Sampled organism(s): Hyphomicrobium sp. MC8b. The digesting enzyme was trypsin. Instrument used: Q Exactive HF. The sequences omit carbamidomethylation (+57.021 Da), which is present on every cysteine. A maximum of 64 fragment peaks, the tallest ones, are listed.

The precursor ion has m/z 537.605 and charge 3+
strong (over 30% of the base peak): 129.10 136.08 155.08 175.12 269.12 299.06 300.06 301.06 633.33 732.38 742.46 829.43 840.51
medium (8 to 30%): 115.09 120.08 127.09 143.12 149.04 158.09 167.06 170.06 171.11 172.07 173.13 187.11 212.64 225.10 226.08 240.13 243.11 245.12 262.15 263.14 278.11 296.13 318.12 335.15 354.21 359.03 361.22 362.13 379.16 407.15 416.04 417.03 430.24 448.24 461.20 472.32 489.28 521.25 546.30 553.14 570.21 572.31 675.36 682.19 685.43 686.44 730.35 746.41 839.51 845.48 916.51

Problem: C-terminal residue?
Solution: That is arginine (R).

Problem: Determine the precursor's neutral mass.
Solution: The expression (m/z − 1.00728) × 3 evaluates to 1609.793 Da.

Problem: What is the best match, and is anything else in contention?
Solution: YGGEYVIPGNILCR 99%

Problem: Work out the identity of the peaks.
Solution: 175.12: y1 | 335.15: y2 | 448.24: y3 | 675.36: y5 | 732.38: y6 | 829.43: y7 | 278.11: b3 | 407.15: b4 | 570.21: b5 | 158.09: y1-NH3 | 318.12: y2-NH3 | 379.16: a4 | 269.12: int PGN | 136.08: immonium Y